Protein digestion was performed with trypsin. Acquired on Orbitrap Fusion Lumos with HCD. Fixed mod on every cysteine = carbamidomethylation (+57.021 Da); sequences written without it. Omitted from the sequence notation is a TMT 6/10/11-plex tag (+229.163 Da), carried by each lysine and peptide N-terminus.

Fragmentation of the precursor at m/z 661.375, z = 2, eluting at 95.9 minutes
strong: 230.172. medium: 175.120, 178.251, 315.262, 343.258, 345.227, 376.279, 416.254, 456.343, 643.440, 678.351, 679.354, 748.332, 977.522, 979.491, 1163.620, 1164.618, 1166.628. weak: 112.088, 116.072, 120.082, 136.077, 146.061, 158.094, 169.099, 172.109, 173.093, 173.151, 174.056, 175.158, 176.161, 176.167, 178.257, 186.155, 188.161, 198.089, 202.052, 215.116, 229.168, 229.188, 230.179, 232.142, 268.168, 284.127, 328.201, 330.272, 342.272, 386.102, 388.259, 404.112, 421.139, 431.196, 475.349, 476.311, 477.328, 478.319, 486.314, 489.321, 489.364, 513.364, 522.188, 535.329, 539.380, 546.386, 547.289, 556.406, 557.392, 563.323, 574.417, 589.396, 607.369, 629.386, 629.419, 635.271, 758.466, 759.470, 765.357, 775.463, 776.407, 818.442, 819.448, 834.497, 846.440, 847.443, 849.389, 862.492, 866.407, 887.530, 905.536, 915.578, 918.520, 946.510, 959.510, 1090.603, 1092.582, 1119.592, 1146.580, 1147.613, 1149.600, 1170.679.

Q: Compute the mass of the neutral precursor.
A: Take the m/z, subtract 1.00728, multiply what remains by 2, and you get 1320.735 Da.

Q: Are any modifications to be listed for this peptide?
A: Yes, namely dioxidation on W4.

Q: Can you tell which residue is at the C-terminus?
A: That is arginine (R).

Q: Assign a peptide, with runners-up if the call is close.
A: ILTW[Dioxidation]SDLGR
Assignment confidence: 90%
Other candidates: none in contention

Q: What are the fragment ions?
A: 230.172 (intact tag); 345.227 (y3); 977.522 (b6); 175.120 (y1); 343.258 (b1); 979.491 (y8); 748.332 (y6-NH3); 315.262 (a1); 456.343 (b2); 158.094 (y1-NH3); 866.407 (y7); 557.392 (b3); 215.116 (y2-NH3); 775.463 (b4); 232.142 (y2); 522.188 (int. TW[Dioxidation]SD); 328.201 (y3-NH3); 421.139 (int. W[Dioxidation]SD); 959.510 (b6-H2O); 862.492 (b5); 112.088 (imm. R-NH3); 1090.603 (b7); 547.289 (y5); 539.380 (b3-H2O); 765.357 (y6); 834.497 (a5); 849.389 (y7-NH3)